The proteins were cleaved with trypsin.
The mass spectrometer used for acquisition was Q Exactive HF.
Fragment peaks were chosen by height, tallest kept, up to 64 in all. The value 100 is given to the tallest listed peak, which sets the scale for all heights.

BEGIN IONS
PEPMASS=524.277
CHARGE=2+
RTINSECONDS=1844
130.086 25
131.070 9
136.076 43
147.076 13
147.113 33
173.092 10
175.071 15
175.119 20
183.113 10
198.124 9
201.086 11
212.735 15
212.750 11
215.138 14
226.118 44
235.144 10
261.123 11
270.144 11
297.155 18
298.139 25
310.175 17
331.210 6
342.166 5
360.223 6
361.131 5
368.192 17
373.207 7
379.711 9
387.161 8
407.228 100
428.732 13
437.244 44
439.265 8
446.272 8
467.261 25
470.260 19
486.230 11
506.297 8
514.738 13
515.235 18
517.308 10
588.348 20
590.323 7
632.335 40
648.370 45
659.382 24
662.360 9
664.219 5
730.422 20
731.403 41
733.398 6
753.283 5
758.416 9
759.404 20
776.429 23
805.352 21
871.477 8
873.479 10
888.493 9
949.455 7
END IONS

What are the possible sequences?
SSPQAAVPYK
Match probability: 0.99
Close rivals: n/a

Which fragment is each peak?
y1-NH3 130.09, Y immonium 136.08, a2 147.08, y1 147.11, b2 175.07, internal PQA 297.16, y2 310.18, internal PQAA 368.19, y3 407.23, y8-NH3++ 428.73, y8++ 437.24, internal PQAAV 467.26, y4 506.30, y6 648.37, y7-NH3 759.40, y7 776.43, y8 873.48

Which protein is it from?
Activity-dependent neuroprotector homeobox protein (Adnp, Q9Z103), residues 606 to 615.